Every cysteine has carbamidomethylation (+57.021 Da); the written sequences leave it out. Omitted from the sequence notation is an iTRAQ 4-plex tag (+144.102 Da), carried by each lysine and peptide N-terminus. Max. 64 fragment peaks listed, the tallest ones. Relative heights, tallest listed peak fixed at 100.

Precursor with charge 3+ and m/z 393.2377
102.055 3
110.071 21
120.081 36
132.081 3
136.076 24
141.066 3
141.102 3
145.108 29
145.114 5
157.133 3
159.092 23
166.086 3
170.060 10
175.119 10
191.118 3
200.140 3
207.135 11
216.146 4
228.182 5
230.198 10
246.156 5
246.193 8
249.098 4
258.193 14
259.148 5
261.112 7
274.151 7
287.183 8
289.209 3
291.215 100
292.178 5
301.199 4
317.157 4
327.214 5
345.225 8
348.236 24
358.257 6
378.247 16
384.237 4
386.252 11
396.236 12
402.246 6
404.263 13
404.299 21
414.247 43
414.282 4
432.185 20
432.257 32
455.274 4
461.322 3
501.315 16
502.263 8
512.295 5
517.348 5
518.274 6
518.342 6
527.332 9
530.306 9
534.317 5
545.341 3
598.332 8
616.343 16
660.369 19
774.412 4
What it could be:
1. LSSLDNLK (confidence 0.99)
PTMs: only the fixed ones | Molecular formula: C46[13C]6H92N12[15N]2O16 | Theoretical neutral mass: 1176.6958 Da | Error: -3.8 ppm | Protein's organism: Mus musculus | Measured neutral mass: 1176.691 Da | Stretches of unproven order: none
Fragment annotation: y1 291.22; y2 404.30; y3 518.34; b1 258.19; b2 345.23; b3 432.26; b4 545.34; b5 660.37; b6 774.41; y3-NH3 501.32; y4-NH3 616.34; b2-H2O 327.21; b3-H2O 414.25; b4-H2O 527.33; a1 230.20; a3 404.26; a4 517.35; tag ion 145.11

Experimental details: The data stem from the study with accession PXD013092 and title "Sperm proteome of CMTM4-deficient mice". Sampled organism(s): Mus musculus. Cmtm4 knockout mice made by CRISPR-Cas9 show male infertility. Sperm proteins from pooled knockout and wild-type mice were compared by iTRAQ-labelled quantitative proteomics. Recorded for this sample: material: sperm; itraq mix: Cmtm4 knockout and wild type. Digestion protease: trypsin. Instrument | Q Exactive.